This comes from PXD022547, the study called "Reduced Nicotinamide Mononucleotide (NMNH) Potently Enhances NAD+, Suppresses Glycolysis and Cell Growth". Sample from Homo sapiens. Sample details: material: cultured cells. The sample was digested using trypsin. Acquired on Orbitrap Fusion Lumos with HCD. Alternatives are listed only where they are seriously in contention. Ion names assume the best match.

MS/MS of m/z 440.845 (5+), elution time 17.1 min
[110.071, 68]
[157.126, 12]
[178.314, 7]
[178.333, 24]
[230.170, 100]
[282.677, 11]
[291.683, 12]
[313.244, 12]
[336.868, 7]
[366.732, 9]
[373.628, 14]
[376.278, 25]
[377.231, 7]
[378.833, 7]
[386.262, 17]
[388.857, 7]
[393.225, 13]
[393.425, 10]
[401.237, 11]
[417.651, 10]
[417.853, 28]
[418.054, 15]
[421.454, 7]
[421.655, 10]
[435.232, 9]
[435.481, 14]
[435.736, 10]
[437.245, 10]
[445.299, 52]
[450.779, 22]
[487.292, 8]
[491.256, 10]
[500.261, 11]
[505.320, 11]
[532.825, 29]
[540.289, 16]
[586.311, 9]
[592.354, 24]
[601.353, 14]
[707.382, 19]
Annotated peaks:
110.07 Imm-H
230.17 tag ion
282.68 b3-H2O²⁺
291.68 b3²⁺
376.28 y1
401.24 y6³⁺
435.74 b6²⁺
437.25 p-H2O⁵⁺
445.30 b2
491.26 b7-H2O²⁺
500.26 b7²⁺
505.32 y2
532.83 y5²⁺
540.29 y10³⁺
592.35 y3
601.35 y6²⁺
707.38 y4
Proposed peptide: SK(tmt)HSNSEHK(tmt)DSEK(tmt), 0.99
Elemental formula: C84[13C]12H157N24[15N]3O31
Theoretical neutral mass: 2199.1852 Da
Share of listed intensity explained: 61%
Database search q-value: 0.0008
Source protein: DNA topoisomerase 1 (TOP1, P11387)
Position in protein: 47-59
Residues whose order the peaks leave open: S1-K2, S4-S6